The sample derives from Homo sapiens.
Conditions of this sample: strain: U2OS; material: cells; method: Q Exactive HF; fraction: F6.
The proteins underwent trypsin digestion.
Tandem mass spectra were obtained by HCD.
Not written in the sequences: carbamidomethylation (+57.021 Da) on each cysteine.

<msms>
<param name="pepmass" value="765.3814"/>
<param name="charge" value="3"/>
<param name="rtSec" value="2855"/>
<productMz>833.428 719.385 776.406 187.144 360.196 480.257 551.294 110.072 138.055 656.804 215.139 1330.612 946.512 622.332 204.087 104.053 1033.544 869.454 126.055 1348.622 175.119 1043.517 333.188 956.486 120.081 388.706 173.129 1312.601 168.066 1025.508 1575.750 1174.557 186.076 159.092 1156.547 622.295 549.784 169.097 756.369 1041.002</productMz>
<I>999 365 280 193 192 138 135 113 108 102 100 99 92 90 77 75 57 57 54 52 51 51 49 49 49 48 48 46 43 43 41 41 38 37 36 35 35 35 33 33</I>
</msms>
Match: TLEQFHLSSMSSLGGPAAFSAR
Confidence: 99%
Molecular formula: C100H156N28O32S | Calculated monoisotopic mass: 2293.1161 Da | Explained intensity: 85% | Backbone bonds with an ion: 16 of 21 | Species: Homo sapiens | Order not shown by the fragments: T1-L2, E3-H6, S20-A21
Fragment ions:
  175.119 y1
  333.188 y3
  480.257 y4
  551.294 y5
  622.332 y6
  719.385 y7
  360.196 y7^2
  776.406 y8
  388.706 y8^2
  833.428 y9
  946.512 y10
  1033.544 y11
  215.139 b2
  756.369 b6
  869.454 b7
  956.486 b8
  1043.517 b9
  1174.557 b10
  1348.622 b12
  1575.750 b15
  1025.508 b9-H2O
  1156.547 b10-H2O
  622.295 b11-H2O^2
  1330.612 b12-H2O
  187.144 a2
  169.097 int. PA
  104.053 immonium M
  110.072 immonium H
  120.081 immonium F